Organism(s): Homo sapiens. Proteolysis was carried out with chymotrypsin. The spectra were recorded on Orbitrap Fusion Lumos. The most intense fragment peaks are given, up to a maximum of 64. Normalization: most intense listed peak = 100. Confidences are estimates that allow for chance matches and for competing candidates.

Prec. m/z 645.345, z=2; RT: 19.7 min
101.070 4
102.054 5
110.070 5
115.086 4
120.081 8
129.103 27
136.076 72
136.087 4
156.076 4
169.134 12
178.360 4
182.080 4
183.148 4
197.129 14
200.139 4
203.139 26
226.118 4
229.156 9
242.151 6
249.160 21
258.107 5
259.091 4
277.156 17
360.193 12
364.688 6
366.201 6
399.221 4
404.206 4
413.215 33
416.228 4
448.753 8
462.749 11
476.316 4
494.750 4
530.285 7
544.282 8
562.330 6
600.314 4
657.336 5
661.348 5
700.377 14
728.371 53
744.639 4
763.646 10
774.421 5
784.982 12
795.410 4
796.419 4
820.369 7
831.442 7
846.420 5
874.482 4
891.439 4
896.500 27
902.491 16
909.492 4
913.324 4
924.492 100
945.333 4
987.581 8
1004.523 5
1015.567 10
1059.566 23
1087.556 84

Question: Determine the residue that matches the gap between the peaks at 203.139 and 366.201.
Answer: Observed 163.062, residue mass 163.063, matched to tyrosine (Y).

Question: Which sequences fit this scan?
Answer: {"SERVGAGAPVYLA": "99%"}

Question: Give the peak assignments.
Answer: imm(E) = 102.05 | imm(Y) = 136.08 | internal PV-CO = 169.13 | internal PV = 197.13 | y2 = 203.14 | internal GAP = 226.12 | internal YL-CO = 249.16 | internal YL = 277.16 | internal PVY = 360.19 | b8^2 = 364.69 | y3 = 366.20 | b9-H2O^2 = 404.21 | b9^2 = 413.22 | b10^2 = 462.75 | b11^2 = 544.28 | y5 = 562.33 | b6 = 600.31 | b7 = 657.34 | a8 = 700.38 | b8 = 728.37 | a10 = 896.50 | b10 = 924.49 | a11 = 1059.57 | b11 = 1087.56